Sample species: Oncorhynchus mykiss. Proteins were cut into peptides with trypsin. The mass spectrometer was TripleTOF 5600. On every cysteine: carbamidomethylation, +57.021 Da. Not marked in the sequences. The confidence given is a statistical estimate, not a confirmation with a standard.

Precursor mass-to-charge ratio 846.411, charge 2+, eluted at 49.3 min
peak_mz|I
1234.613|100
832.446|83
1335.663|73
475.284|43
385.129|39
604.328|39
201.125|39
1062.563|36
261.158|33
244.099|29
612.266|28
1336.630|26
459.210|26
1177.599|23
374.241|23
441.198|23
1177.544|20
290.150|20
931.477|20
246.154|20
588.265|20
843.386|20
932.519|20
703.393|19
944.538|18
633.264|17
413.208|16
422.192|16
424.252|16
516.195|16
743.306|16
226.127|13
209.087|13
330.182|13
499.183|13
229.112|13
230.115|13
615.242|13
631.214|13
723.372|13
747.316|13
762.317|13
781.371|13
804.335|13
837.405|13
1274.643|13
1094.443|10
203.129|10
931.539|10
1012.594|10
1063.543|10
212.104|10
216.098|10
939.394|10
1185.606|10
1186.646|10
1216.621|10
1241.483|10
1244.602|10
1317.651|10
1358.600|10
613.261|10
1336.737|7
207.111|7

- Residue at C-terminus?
  Lysine (K)

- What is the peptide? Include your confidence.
  IDQTGDMVEVETLNK, probability 99%

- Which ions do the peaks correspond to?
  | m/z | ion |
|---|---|
| 1234.613 | y11 |
| 832.446 | y7 |
| 1335.663 | y12 |
| 475.284 | y4 |
| 604.328 | y5 |
| 201.125 | a2 |
| 1062.563 | y9 |
| 261.158 | y2 |
| 612.266 | b6-H2O |
| 459.210 | internal-EVET |
| 1177.599 | y10 |
| 374.241 | y3 |
| 441.198 | b4-NH3 |
| 703.393 | y6 |
| 743.306 | b7-H2O |
| 230.115 | internal-QT |
| 781.371 | y14-NH3^2 |
| 837.405 | precursor-H2O^2 |
| 212.104 | internal-QT-H2O |
| 1317.651 | y12-H2O |
| 613.261 | b6-NH3 |

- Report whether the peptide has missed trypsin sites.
  No missed cleavages.

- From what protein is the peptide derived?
  Amine oxidase [flavin-containing] (mao, P49253), residues 240 to 254; number of other genes with the same peptide: 11.

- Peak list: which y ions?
  y2, y3, y4, y5, y6, y7, y9, y10, y11 and y12.